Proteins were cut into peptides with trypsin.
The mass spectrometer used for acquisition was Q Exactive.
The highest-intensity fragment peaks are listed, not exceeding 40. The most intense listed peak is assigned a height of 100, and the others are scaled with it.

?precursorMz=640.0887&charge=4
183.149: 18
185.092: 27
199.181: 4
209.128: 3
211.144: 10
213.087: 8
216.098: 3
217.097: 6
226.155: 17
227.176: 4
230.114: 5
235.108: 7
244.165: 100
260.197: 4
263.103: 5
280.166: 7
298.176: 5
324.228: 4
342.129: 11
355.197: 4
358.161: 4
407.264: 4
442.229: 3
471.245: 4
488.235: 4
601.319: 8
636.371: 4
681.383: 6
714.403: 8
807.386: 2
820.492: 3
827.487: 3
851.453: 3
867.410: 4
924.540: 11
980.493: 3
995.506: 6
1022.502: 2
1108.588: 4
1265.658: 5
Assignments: y2+ = 244.165 | y4+ = 488.235 | y5+ = 601.319 | y6+ = 714.403 | y7+ = 827.487 | y8+ = 924.540 | y11+ = 1265.658 | b2+ = 185.092 | b3+ = 298.176 | b4+ = 355.197 | b5+ = 442.229 | y2-H2O+ = 226.155 | b3-H2O+ = 280.166 | PL-CO internal = 183.149 | LL-CO internal = 199.181 | PL internal = 211.144 | PD internal = 213.087 | LL internal = 227.176 | PLL internal = 324.228 | PDE internal = 342.129 | LED internal = 358.161 | LLED internal = 471.245 | PLLLED internal = 681.383
Proposed sequence: SPLGSPDRPWAKPDEPLLLEDPK
Assignment confidence: 0.99
Competing matches: -
Theoretical neutral mass: 2556.3224 Da
Precursor mass error: +1.3 ppm
Backbone bonds with an ion: 11 of 22
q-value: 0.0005
Peptide ends: one end was not made by the enzyme
Residues whose order the peaks leave open: S1-P2, P6-K12, P13-E15, E20-D21, P22-K23